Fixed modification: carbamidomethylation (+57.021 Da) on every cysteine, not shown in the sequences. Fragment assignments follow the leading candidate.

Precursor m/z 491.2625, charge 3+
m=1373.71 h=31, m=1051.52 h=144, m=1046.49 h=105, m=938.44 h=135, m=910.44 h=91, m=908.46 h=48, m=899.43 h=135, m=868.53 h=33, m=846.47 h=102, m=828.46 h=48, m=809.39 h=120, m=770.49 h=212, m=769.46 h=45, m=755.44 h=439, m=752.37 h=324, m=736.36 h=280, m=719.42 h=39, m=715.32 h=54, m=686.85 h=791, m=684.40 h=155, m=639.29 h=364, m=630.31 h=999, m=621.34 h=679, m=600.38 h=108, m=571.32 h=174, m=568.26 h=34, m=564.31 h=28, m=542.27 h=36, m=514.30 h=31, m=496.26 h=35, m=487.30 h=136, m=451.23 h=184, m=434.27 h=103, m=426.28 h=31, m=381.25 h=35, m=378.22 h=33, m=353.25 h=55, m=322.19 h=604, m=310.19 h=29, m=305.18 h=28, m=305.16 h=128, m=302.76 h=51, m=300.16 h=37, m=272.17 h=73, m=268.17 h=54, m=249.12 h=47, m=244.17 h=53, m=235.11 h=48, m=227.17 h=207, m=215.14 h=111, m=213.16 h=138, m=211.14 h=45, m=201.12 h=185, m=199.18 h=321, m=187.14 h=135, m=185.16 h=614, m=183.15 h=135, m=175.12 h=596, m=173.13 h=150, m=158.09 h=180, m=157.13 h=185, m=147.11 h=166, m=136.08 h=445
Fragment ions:
| m/z | ion |
|---|---|
| 175.12 | y1 +R |
| 322.19 | y2 +F |
| 451.23 | y3 +E |
| 564.31 | y4 +I |
| 621.34 | y5 +G |
| 736.36 | y6 +D |
| 899.43 | y7 +Y |
| 1046.49 | y8 +F |
| 630.31 | y10^2 +GR |
| 686.85 | y11^2 +L |
| 213.16 | b2 +VL |
| 426.28 | b4 +GR |
| 908.46 | b8 |
| 158.09 | y1-NH3 |
| 305.16 | y2-NH3 |
| 185.16 | a2 |
| 300.16 | int GIE |
| 136.08 | imm(Y) |
What it could be:
- VLGRFYDGIEFR (prob. 99%)
Theoretical neutral mass: 1470.7619 Da; Matched intensity: 54%; Measured neutral mass: 1470.766 Da; Residues the ladder does not order: G3-R4

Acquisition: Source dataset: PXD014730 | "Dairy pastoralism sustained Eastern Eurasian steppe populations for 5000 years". Sample details: organism: Homo sapiens (ancient); material: dental calculus; extract: demineralized, SP3 protein extraction. The proteins had been digested by trypsin. The experiment used Q Exactive as its mass spectrometer.